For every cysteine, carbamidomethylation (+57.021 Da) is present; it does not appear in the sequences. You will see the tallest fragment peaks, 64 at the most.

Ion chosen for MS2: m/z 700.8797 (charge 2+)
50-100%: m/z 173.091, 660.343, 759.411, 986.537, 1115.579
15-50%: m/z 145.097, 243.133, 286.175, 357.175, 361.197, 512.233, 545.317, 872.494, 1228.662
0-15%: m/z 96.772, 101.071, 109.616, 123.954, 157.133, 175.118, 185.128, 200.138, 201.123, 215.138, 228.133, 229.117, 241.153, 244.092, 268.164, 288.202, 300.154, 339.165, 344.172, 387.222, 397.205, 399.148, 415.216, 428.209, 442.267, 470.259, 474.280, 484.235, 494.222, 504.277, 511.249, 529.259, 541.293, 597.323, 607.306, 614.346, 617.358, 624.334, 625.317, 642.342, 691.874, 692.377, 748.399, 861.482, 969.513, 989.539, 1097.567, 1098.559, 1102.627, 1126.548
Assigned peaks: 145.097 is a2, 157.133 is int. AL-CO, 173.091 is b2, 175.118 is y1, 185.128 is int. AL, 200.138 is int. NL-CO, 215.138 is int. LE-CO, 228.133 is int. NL, 243.133 is int. LE, 244.092 is int. EN, 268.164 is b3-H2O, 286.175 is b3, 300.154 is int. DAI, 339.165 is int. LEN-H2O, 344.172 is y2-NH3, 357.175 is int. LEN, 361.197 is y2, 387.222 is a4, 397.205 is b4-H2O, 415.216 is b4, 428.209 is int. ALEN, 470.259 is int. LENL, 474.280 is y3, 511.249 is b5-H2O, 512.233 is b5-NH3, 529.259 is b5, 545.317 is y4, 614.346 is a6, 624.334 is b6-H2O, 625.317 is b6-NH3, 642.342 is b6, 660.343 is y5, 691.874 is precursor-H2O++, 692.377 is precursor-H2O++ 13C, 759.411 is y6, 872.494 is y7, 969.513 is y8-NH3, 986.537 is y8, 1097.567 is y9-H2O, 1098.559 is y9-NH3, 1115.579 is y9, 1228.662 is y10
Peptide candidates: {"TALENLVDAIWR": "very high"}
Modified residues: none
Error: -0.8 ppm
Share of listed intensity explained: 86%
Cleavages seen: 10 of 11
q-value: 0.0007
Neutral mass: 1399.745 Da
Cleavage: one end was not made by the enzyme
Stretches of unproven order: T1-A2

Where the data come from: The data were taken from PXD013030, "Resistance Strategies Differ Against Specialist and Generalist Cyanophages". Protease: trypsin. Fragmentation: HCD; instrument: Q Exactive.